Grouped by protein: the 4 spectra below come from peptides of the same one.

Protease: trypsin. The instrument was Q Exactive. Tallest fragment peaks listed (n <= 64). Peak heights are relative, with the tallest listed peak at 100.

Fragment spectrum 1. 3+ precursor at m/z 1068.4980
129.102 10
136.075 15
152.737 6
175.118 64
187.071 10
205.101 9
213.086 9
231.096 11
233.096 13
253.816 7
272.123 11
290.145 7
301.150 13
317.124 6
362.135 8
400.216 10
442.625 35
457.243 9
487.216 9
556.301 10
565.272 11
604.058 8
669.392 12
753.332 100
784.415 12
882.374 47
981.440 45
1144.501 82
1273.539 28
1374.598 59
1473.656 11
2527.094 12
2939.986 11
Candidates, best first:
#1 VGKDGVIDVGEAQTMETVTEYVEGMQFDR 0.99
Marked peaks: [(175.12, "y1 +R"), (290.15, "y2 +D"), (565.27, "y4 +QF"), (753.33, "y6 +GM"), (882.37, "y7 +E"), (981.44, "y8 +V"), (1144.50, "y9 +Y"), (1273.54, "y10 +E"), (1374.60, "y11 +T"), (1473.66, "y12 +V"), (400.22, "b4"), (457.24, "b5 +G"), (556.30, "b6 +V"), (669.39, "b7 +I"), (784.42, "b8 +D"), (129.10, "a2"), (187.07, "int(GE)"), (205.10, "int(TM-CO)"), (213.09, "int(ET-H2O)"), (231.10, "int(ET)"), (233.10, "int(TM)"), (272.12, "int(DGV)"), (301.15, "int(GKD)"), (317.12, "int(GMQ)"), (362.14, "int(TME)"), (136.08, "immonium Y")]

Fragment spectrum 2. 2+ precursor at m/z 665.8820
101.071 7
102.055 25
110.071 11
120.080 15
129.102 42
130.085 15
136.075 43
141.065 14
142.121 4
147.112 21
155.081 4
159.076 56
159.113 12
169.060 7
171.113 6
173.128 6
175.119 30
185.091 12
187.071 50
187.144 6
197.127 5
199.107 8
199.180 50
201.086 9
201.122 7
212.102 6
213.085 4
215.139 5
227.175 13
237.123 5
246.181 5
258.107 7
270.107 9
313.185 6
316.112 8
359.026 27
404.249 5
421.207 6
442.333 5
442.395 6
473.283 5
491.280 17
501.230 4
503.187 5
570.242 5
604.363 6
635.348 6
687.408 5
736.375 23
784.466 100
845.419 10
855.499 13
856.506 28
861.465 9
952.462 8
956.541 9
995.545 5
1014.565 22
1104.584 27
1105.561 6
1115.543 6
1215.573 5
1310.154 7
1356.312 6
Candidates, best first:
#1 LLSGVEQISSAVK 0.99
Marked peaks: [(147.11, "y1 +K"), (246.18, "y2 +V"), (404.25, "y4 +SA"), (491.28, "y5 +S"), (604.36, "y6 +I"), (861.47, "y8 +EQ"), (1104.58, "y11 +SGV"), (227.18, "b2 +LL"), (129.10, "y1-H2O"), (130.09, "y1-NH3"), (199.18, "a2"), (101.07, "immonium Q"), (102.06, "immonium E")]
Further peaks fit a co-eluting peptide: DAEGTAPTLANLR, charge 2, m/z 664.84; its peaks: y1 175.12, b2 187.07, b3 316.11, y4 473.28, y6 687.41, y7 784.47, y8 855.50

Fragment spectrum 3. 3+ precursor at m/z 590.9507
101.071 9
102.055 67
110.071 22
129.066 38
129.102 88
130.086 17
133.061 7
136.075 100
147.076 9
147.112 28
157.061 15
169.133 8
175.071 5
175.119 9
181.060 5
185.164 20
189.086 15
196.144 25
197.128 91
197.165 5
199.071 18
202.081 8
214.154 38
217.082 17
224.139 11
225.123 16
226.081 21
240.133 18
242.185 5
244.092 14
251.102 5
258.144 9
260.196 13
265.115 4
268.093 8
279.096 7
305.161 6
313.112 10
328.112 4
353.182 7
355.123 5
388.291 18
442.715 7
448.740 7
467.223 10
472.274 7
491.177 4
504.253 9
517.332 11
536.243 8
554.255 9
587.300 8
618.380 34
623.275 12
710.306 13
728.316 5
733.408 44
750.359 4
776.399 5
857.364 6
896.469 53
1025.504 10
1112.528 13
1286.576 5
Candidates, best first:
#1 QIENSSSEYDTEKLK 0.99
Marked peaks: [(147.11, "y1 +K"), (260.20, "y2 +L"), (388.29, "y3 +K"), (517.33, "y4 +E"), (618.38, "y5 +T"), (733.41, "y6 +D"), (896.47, "y7 +Y"), (448.74, "y7^2"), (1025.50, "y8 +E"), (129.10, "y1-H2O"), (130.09, "y1-NH3"), (242.19, "y2-H2O"), (504.25, "y8-H2O^2"), (224.14, "b2-H2O"), (225.12, "b2-NH3"), (353.18, "b3-H2O"), (467.22, "b4-H2O"), (554.26, "b5-H2O"), (728.32, "b7-H2O"), (857.36, "b8-H2O"), (101.07, "a1"), (214.15, "a2"), (147.08, "int(SS-CO)"), (157.06, "int(SS-H2O)"), (175.07, "int(SS)"), (189.09, "int(SE-CO)"), (199.07, "int(SE-H2O)"), (202.08, "int(NS)"), (217.08, "int(SE)"), (226.08, "int(EN-H2O)"), (240.13, "int(EK-H2O)"), (244.09, "int(EN)"), (251.10, "int(YD-CO)"), (258.14, "int(EK)"), (279.10, "int(YD)"), (472.27, "int(TEKL)"), (102.06, "immonium E"), (136.08, "immonium Y")]

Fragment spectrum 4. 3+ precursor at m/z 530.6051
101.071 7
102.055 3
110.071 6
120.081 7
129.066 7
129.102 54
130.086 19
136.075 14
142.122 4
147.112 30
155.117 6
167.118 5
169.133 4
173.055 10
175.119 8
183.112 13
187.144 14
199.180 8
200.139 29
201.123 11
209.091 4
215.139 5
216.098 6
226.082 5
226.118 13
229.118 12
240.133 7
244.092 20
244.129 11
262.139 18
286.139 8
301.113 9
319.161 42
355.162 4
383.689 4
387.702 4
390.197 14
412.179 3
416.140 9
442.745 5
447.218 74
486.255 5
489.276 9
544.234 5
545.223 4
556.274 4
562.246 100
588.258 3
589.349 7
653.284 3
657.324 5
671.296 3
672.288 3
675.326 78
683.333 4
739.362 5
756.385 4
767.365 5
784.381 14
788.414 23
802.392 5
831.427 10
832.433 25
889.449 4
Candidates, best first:
#1 IDKENTTIIDGAGDK 0.99
Marked peaks: [(147.11, "y1 +K"), (262.14, "y2 +D"), (319.16, "y3 +G"), (390.20, "y4 +A"), (447.22, "y5 +G"), (562.25, "y6 +D"), (675.33, "y7 +I"), (788.41, "y8 +I"), (229.12, "b2 +ID"), (486.26, "b4 +KE"), (802.39, "b7 +NTT"), (129.10, "y1-H2O"), (130.09, "y1-NH3"), (244.13, "y2-H2O"), (544.23, "y6-H2O"), (545.22, "y6-NH3"), (657.32, "y7-H2O"), (683.33, "b6-H2O"), (784.38, "b7-H2O"), (201.12, "a2"), (101.07, "int(GA-CO)"), (129.07, "int(GA)"), (173.06, "int(DG)"), (187.14, "int(TI-CO)"), (215.14, "int(TI)"), (216.10, "int(NT)"), (226.08, "int(EN-H2O)"), (244.09, "int(EN)"), (286.14, "int(IDG)"), (301.11, "int(DGAG)"), (102.06, "immonium E")]

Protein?
Chaperonin GroEL (groEL, A0AA87TFM2, Treponema medium).

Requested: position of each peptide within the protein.
LLSGVEQISSAVK (15-27), VGKDGVIDVGEAQTMETVTEYVEGMQFDR (168-196), IDKENTTIIDGAGDK (324-338), QIENSSSEYDTEKLK (351-365).

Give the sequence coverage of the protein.
Coverage 13% (72/544 residues).